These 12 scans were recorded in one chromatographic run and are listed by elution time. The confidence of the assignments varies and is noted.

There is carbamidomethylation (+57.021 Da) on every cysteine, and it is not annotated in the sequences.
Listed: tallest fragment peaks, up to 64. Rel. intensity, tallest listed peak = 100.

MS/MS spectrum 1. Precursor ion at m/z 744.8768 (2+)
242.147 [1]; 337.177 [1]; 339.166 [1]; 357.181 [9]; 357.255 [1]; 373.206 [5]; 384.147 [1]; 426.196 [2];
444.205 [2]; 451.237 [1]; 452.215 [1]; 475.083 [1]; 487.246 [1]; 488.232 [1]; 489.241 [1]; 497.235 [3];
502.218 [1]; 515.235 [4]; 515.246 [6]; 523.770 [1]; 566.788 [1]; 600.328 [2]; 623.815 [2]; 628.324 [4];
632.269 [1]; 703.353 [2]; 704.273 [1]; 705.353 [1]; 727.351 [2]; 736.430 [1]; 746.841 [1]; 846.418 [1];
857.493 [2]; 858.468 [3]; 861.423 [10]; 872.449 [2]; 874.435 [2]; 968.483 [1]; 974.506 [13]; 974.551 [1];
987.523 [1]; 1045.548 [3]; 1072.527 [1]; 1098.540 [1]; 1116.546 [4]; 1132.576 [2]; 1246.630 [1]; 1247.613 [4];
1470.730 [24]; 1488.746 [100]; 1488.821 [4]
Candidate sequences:
1. ELNSAIGTSKDPEK	99%
Matched intensity: 68%; Source protein: L-lactate dehydrogenase (Ldhal6b, Q8BVP2)
What each peak is: 373.206 -> y3, 488.232 -> y4, 703.353 -> y6, 861.423 -> y8, 974.506 -> y9, 1045.548 -> y10, 1132.576 -> y11, 566.788 -> y11^2, 1246.630 -> y12, 623.815 -> y12^2, 444.205 -> b4, 515.246 -> b5, 628.324 -> b6, 1116.546 -> b11, 339.166 -> b3-H2O, 426.196 -> b4-H2O, 497.235 -> b5-H2O, 1098.540 -> b11-H2O, 487.246 -> a5, 600.328 -> a6, 1488.746 -> parent, 242.147 -> int(AIG)

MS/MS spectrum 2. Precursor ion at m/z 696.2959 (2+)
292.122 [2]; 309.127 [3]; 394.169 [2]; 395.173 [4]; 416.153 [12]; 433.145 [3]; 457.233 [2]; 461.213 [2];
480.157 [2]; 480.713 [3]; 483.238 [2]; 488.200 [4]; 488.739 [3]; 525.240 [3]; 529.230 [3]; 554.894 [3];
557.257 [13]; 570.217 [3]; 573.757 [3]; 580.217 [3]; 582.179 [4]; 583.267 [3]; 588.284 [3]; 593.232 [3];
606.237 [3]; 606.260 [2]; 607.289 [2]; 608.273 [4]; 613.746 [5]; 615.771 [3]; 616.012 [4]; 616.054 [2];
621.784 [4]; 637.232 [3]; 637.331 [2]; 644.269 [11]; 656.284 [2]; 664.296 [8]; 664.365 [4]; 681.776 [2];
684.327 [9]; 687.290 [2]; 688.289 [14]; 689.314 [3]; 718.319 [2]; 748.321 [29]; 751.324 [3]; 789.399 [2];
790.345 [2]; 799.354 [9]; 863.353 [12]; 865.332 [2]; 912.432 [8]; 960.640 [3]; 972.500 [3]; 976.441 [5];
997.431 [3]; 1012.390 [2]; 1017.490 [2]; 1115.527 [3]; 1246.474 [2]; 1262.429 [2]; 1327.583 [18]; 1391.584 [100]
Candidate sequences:
1. YDHLDPAEM[Oxidation]ER	90%
Matched intensity: 57%; Source protein: Heat shock 70 kDa protein 4L (Hspa4l, P48722)
What each peak is: 748.321 -> y6, 863.353 -> y7, 976.441 -> y8, 557.257 -> y9^2, 416.153 -> b3, 529.230 -> b4, 644.269 -> b5, 684.327 -> y6-CH4SO, 799.354 -> y7-CH4SO, 912.432 -> y8-CH4SO, 606.260 -> y10-NH3^2, 664.296 -> parent-CH4SO^2, 687.290 -> parent-H2O^2, 1391.584 -> parent

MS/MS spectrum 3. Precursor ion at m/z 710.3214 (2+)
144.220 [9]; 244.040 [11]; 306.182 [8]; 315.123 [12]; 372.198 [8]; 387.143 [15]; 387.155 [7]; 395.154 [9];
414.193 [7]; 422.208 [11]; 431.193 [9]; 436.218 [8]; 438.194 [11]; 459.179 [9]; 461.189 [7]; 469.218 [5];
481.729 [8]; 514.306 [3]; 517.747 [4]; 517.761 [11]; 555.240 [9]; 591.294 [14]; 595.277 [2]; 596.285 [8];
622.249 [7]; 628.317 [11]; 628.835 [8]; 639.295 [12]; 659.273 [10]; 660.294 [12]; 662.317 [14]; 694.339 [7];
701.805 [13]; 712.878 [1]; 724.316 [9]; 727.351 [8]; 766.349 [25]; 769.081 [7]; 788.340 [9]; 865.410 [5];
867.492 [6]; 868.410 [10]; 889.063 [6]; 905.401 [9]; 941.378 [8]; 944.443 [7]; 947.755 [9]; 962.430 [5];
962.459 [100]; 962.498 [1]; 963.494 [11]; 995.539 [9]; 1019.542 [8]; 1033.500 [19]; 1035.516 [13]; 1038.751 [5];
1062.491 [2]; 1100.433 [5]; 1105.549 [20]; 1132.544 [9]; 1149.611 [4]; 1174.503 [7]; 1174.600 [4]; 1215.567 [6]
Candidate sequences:
1. ADEAAPVGNYEQR	90%
Matched intensity: 34%; Source protein: Nephrocystin-1 (Nphp1, Q9QY53)
What each peak is: 595.277 -> y4, 766.349 -> y6, 865.410 -> y7, 962.459 -> y8, 481.729 -> y8^2, 1033.500 -> y9, 387.155 -> b4, 555.240 -> b6, 944.443 -> y8-H2O, 1215.567 -> y11-H2O, 1100.433 -> b11-NH3, 701.805 -> parent-NH3^2, 660.294 -> int(PVGNYE)

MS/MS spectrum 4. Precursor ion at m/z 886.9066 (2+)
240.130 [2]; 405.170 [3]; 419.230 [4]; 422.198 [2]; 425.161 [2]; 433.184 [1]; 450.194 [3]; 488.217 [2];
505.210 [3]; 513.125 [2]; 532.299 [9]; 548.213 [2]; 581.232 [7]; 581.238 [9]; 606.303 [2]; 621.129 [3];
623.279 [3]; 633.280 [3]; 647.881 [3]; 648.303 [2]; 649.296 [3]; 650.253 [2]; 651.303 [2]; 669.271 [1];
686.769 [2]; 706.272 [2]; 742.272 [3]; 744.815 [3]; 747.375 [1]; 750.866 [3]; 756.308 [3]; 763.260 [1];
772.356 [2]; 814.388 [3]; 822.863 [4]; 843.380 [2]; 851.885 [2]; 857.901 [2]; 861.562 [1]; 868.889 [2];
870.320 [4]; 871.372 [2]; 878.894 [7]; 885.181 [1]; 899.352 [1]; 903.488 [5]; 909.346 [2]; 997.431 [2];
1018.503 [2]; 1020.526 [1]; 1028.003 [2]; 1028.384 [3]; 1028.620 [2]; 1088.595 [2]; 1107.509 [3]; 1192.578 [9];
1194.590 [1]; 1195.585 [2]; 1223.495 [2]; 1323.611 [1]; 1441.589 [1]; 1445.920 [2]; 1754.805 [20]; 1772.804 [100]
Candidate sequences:
1. AGTGYMSSDGTNVLSGQK	90%
Matched intensity: 57%; Source protein: WD repeat-containing protein 62 (Wdr62, Q3U3T8)
What each peak is: 419.230 -> y4, 532.299 -> y5, 903.488 -> y9, 1018.503 -> y10, 1192.578 -> y12, 1323.611 -> y13, 772.356 -> y15^2, 822.863 -> y16^2, 450.194 -> b5, 581.238 -> b6, 870.320 -> b9, 1028.384 -> b11, 1441.589 -> b15, 650.253 -> b7-H2O, 909.346 -> b10-H2O, 1223.495 -> b13-H2O, 422.198 -> a5, 1772.804 -> parent

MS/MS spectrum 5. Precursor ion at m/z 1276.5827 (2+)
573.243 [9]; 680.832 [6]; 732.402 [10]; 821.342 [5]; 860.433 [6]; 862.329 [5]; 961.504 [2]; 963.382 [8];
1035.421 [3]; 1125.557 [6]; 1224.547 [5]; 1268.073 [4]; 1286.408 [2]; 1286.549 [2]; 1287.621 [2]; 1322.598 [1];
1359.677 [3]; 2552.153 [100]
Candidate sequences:
1. DQELSSDSTTEPETATQLTSQQR	90%
Matched intensity: 78%; Source protein: EF-hand calcium-binding domain-containing protein 5 (Efcab5, A0JP43)
What each peak is: 732.402 -> y6, 961.504 -> y8, 1359.677 -> y12, 573.243 -> b5, 862.329 -> b8, 963.382 -> b9, 1268.073 -> parent-NH3^2, 2552.153 -> parent

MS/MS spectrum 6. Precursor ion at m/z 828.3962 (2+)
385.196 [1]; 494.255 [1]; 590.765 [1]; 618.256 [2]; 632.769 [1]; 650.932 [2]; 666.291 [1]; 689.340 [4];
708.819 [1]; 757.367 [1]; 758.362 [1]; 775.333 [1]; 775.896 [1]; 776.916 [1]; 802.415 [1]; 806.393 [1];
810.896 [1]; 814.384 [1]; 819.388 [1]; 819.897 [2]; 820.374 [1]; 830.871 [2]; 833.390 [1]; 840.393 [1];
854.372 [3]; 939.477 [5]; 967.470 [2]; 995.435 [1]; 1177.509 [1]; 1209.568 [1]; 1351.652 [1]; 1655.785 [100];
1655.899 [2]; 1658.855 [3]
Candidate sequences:
1. AAVDTCVHLNQWNK	90%
Matched intensity: 15%; Source protein: WD repeat-containing protein 35 (Wdr35, Q8BND3)
What each peak is: 689.340 -> y5, 802.415 -> y6, 939.477 -> y7, 757.367 -> y12^2, 618.256 -> b6, 854.372 -> b8, 967.470 -> b9, 1209.568 -> b11, 819.388 -> parent-H2O^2, 819.897 -> parent-NH3^2

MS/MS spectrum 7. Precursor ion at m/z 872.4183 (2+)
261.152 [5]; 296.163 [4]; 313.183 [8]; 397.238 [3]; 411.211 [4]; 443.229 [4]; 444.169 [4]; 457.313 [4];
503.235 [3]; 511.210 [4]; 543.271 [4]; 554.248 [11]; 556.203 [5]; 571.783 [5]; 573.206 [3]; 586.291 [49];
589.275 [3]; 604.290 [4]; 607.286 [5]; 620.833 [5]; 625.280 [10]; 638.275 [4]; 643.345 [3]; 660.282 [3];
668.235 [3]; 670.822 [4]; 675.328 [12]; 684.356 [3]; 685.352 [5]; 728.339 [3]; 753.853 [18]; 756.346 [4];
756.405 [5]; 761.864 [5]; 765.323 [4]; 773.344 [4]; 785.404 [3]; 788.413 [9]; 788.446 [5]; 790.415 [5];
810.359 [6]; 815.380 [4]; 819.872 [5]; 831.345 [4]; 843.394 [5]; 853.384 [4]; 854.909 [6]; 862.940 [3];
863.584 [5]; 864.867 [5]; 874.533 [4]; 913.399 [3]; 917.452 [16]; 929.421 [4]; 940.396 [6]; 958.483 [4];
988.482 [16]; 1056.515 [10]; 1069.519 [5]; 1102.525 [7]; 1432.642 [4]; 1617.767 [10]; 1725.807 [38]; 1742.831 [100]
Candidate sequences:
1. QALEEANAELAEAQEK	90%
Matched intensity: 32%; Source protein: Dynein axonemal heavy chain 17 (Dnah17, Q69Z23)
What each peak is: 604.290 -> y5, 675.328 -> y6, 788.413 -> y7, 917.452 -> y8, 988.482 -> y9, 1102.525 -> y10, 313.183 -> b3, 756.346 -> b7, 1069.519 -> b10, 586.291 -> y5-H2O, 296.163 -> b3-NH3, 554.248 -> b5-NH3, 625.280 -> b6-NH3, 810.359 -> b8-NH3, 444.169 -> int(EEAN)

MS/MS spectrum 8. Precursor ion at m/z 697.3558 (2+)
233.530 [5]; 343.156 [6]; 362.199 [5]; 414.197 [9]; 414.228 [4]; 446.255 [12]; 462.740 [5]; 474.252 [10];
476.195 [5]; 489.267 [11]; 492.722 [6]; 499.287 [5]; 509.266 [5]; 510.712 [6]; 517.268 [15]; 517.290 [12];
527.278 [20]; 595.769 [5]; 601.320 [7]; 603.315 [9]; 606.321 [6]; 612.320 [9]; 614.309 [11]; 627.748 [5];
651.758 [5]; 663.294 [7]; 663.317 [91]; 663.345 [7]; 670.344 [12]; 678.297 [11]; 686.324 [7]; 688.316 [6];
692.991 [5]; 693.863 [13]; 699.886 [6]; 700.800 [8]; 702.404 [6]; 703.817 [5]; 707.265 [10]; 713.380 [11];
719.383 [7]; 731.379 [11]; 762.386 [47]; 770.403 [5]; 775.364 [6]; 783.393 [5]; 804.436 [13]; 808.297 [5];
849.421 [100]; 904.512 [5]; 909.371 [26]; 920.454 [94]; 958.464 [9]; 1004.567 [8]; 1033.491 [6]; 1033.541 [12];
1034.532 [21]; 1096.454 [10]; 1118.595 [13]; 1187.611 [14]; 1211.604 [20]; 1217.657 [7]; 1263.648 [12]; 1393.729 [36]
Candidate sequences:
1. TSTALASVGSAICR	90%
Matched intensity: 53%; Source protein: Tumor protein D52-like 3 (Trpd52l3, Q9CQ14)
What each peak is: 663.317 -> y6, 762.386 -> y7, 849.421 -> y8, 920.454 -> y9, 1033.541 -> y10, 517.268 -> y10^2, 603.315 -> y12^2, 474.252 -> b5, 731.379 -> b8, 1187.611 -> y12-H2O, 343.156 -> b4-H2O, 527.278 -> b6-H2O, 614.309 -> b7-H2O, 713.380 -> b8-H2O, 770.403 -> b9-H2O, 446.255 -> a5

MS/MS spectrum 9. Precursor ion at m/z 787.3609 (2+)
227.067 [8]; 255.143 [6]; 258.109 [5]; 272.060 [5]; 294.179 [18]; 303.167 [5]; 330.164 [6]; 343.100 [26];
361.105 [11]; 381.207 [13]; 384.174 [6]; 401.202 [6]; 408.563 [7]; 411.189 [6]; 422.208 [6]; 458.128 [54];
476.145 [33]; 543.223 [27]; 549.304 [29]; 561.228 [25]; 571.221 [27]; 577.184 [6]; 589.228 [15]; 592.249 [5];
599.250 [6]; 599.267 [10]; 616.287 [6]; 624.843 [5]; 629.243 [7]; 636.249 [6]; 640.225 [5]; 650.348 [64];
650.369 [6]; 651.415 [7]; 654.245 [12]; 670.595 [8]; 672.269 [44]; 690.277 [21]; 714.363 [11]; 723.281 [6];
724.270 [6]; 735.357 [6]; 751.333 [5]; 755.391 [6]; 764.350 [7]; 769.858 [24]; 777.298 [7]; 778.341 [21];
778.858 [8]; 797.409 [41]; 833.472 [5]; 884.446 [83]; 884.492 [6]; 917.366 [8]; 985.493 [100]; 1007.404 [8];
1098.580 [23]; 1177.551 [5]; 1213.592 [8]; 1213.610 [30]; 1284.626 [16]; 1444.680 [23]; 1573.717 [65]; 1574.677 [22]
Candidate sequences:
1. ECADLTSFTPASFK	99%
Matched intensity: 68%; Source protein: Beta/gamma crystallin domain-containing protein 3 (Crybg3, Q80W49)
What each peak is: 294.179 -> y2, 381.207 -> y3, 549.304 -> y5, 650.348 -> y6, 797.409 -> y7, 884.446 -> y8, 985.493 -> y9, 1098.580 -> y10, 1213.610 -> y11, 1284.626 -> y12, 1444.680 -> y13, 476.145 -> b4, 589.228 -> b5, 690.277 -> b6, 777.298 -> b7, 458.128 -> b4-H2O, 571.221 -> b5-H2O, 672.269 -> b6-H2O, 1007.404 -> b9-H2O, 561.228 -> a5, 778.858 -> parent-NH3^2, 1573.717 -> parent, 330.164 -> int(DLT), 401.202 -> int(ADLT)

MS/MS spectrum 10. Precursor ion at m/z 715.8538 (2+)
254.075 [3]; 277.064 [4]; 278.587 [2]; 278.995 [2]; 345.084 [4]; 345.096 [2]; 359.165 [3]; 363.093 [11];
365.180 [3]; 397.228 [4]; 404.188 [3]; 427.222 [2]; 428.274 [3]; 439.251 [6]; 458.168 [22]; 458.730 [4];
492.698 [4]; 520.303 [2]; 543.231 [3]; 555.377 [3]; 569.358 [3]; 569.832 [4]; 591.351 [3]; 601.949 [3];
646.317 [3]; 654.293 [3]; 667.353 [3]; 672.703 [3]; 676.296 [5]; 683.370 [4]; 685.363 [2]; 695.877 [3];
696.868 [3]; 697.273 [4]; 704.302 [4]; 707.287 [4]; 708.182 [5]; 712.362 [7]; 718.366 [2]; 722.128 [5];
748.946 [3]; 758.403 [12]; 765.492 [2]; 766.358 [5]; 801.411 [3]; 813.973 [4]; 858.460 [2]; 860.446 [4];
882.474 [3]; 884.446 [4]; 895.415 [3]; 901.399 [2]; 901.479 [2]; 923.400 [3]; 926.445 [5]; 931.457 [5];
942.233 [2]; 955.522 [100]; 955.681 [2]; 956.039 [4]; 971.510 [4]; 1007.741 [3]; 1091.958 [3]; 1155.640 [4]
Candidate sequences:
1. DCSIPVIELCPK	90%
Matched intensity: 47%; Source protein: Beta/gamma crystallin domain-containing protein 3 (Crybg3, Q80W49)
What each peak is: 404.188 -> y3, 646.317 -> y5, 858.460 -> y7, 955.522 -> y8, 1155.640 -> y10, 363.093 -> b3, 345.084 -> b3-H2O, 458.168 -> b4-H2O, 654.293 -> b6-H2O, 439.251 -> int(PVIE), 712.362 -> int(PVIELC)

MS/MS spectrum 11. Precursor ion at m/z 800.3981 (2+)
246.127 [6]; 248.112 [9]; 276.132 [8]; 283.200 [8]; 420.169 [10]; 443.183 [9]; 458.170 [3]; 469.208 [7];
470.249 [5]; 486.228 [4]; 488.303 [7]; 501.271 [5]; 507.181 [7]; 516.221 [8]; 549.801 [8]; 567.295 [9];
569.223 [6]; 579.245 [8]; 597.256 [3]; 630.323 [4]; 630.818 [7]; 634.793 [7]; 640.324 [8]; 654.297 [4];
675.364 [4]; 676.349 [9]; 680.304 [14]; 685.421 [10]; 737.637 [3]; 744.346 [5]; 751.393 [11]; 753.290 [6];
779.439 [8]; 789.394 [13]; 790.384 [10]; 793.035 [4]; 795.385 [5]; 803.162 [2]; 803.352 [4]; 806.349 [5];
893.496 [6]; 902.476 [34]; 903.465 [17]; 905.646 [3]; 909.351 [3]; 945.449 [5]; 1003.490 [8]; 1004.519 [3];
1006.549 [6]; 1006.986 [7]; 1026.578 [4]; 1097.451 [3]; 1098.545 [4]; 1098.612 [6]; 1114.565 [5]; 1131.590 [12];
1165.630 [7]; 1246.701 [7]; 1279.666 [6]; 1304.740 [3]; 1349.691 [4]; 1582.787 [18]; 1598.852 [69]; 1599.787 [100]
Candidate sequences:
1. YSAFQTLDGEIDLK	90%
Matched intensity: 36%; Source protein: Intraflagellar transport protein 43 homolog (Ift43, Q9DA69)
What each peak is: 488.303 -> y4, 789.394 -> y7, 902.476 -> y8, 1131.590 -> y10, 1349.691 -> y12, 675.364 -> y12^2, 469.208 -> b4, 597.256 -> b5, 1114.565 -> y10-NH3, 630.818 -> y11-H2O^2, 579.245 -> b5-H2O, 680.304 -> b6-H2O, 1599.787 -> parent

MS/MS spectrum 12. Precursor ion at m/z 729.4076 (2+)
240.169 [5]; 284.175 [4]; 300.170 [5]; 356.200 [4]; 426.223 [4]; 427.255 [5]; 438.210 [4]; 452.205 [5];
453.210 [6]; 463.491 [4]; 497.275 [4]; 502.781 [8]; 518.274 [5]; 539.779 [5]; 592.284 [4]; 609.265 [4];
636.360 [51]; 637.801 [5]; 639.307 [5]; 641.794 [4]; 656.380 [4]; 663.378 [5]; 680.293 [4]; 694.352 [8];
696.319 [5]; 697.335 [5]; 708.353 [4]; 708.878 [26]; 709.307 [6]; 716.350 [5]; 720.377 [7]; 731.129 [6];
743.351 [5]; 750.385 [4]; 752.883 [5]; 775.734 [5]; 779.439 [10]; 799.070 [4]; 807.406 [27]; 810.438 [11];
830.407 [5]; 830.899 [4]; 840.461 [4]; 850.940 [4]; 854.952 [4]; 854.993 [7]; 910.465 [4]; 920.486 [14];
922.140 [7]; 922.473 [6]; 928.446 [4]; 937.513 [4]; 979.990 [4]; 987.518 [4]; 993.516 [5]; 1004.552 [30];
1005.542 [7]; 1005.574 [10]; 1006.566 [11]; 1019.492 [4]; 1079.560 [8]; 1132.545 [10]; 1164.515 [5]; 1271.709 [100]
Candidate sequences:
1. SVPGLPQAVFLMAK	60%
What each peak is: 779.439 -> y7, 1004.552 -> y9, 502.781 -> y9^2, 1271.709 -> y12, 636.360 -> y12^2, 987.518 -> y9-NH3

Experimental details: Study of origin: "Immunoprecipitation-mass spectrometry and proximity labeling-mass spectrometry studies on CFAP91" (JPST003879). The sample derives from Mus musculus. The study asks which proteins interact with or lie close to the radial spoke 3 protein CFAP91 in mouse testis and sperm. Testis lysates from wild-type mice and from Cfap91 knockout mice rescued with a CFAP91-BioID2-3xFLAG transgene were immunoprecipitated with anti-FLAG. Sperm from the same genotypes were biotin-labelled and streptavidin pull-downs were analysed by LC-MS/MS. Conditions of this sample: method: nanoLC-MS/MS, timsTOF Pro. The peptides come from proteins digested with trypsin.